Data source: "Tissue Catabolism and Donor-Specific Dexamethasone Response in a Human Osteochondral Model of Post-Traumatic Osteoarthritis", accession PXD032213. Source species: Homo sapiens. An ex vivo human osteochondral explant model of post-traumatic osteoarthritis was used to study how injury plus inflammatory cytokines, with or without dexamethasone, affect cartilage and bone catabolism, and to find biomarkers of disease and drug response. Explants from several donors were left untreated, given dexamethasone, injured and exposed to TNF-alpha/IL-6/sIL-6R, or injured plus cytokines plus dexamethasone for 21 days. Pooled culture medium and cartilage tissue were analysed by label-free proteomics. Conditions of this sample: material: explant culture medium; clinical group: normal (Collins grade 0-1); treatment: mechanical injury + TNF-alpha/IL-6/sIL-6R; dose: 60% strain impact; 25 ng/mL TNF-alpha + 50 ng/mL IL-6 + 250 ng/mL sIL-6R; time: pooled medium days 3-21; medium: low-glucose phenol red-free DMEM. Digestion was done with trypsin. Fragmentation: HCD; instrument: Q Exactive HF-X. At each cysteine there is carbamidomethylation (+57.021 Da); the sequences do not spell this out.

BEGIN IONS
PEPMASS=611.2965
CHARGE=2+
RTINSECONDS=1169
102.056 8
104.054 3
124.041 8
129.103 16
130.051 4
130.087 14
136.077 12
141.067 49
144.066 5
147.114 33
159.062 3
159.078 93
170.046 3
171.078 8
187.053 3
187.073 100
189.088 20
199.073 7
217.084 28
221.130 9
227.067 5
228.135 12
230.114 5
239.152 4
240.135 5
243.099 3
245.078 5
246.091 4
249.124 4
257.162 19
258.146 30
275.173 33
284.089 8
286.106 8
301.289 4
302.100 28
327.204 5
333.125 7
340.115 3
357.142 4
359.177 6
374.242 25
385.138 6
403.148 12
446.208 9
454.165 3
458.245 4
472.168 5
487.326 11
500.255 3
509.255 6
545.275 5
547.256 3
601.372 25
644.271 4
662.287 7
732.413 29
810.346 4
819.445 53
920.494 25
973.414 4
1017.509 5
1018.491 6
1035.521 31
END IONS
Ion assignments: y1 = 147.11, y2 = 275.17, y3 = 374.24, y4 = 487.33, y5 = 601.37, y6 = 732.41, y7 = 819.45, y8 = 920.49, y9 = 1035.52, b2 = 187.07, b3 = 302.10, b4 = 403.15, y1-H2O = 129.10, y1-NH3 = 130.09, y2-H2O = 257.16, y2-NH3 = 258.15, y9-H2O = 1017.51, y9-NH3 = 1018.49, y9-H2O^2+ = 509.26, b3-H2O = 284.09, b4-H2O = 385.14, b5-H2O = 472.17, a2 = 159.08, TS-H2O internal = 171.08, TS internal = 189.09, DT-H2O internal = 199.07, DT internal = 217.08, ED-H2O internal = 227.07, NL internal = 228.14, ED internal = 245.08, MN internal = 246.09, NLV internal = 327.20, SMN internal = 333.13, MNL internal = 359.18, SMNL internal = 446.21, MNLV internal = 458.25, imm E = 102.06, imm M = 104.05
Candidate sequences:
1. GEDTSMNLVQK [99%]
Mods: none | Theoretical neutral mass: 1220.5707 Da | Matched intensity: 81% | Source protein: Stromelysin-1 (MMP3, P08254) | Protein positions: 26-36 | Neutral mass: 1220.578 Da | Residues whose order the peaks leave open: G1-E2